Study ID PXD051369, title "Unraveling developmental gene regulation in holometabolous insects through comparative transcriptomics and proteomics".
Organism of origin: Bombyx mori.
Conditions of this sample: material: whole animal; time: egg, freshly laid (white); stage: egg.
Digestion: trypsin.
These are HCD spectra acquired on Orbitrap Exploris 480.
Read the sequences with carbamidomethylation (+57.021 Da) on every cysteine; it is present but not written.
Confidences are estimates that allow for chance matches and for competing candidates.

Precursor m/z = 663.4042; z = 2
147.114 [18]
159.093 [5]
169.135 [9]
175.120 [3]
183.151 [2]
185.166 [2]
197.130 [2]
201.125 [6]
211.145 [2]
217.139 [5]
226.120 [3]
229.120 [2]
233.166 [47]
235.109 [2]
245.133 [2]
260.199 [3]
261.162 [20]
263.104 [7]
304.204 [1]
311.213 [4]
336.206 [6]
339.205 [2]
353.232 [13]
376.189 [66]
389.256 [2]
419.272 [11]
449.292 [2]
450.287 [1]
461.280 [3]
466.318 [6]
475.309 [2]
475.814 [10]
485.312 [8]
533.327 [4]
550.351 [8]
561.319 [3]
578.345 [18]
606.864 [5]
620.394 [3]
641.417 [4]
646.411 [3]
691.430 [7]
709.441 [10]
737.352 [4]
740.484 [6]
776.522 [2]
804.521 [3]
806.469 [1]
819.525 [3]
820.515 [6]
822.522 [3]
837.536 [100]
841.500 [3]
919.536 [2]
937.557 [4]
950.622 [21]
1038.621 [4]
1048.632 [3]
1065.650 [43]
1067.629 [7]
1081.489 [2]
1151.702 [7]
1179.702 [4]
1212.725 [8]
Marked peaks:
147.11,y1 +K
260.20,y2 +I
485.31,y5 +PGA
641.42,y6 +R
740.48,y7 +V
837.54,y8 +P
419.27,y8++
950.62,y9 +L
475.81,y9++
1065.65,y10 +D
533.33,y10++
1212.73,y11 +F
606.86,y11++
261.16,b2 +LF
376.19,b3 +D
841.50,b7
1179.70,b11
820.52,y8-NH3
1048.63,y10-NH3
233.17,a2
1151.70,a11
169.14,int PV-CO
183.15,int LP-CO
197.13,int PV
201.13,int DL-CO
211.15,int LP
226.12,int PGA
229.12,int DL
235.11,int FD-CO
263.10,int FD
339.21,int PGAI
353.23,int PVR
450.29,int PVRP
466.32,int LPVR
578.35,int PVRPGA
Best candidate: LFDLPVRPGAIK
Assignment confidence: high, 99%
Calculated mass: 1324.7867 Da; Mass error: +5.4 ppm; Explained intensity: 82%; Bonds covered: 9 of 11; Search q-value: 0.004; Measured neutral mass: 1324.794 Da; Peptide ends: one end was not made by the enzyme; Order not fixed by the main ion series: P8-A10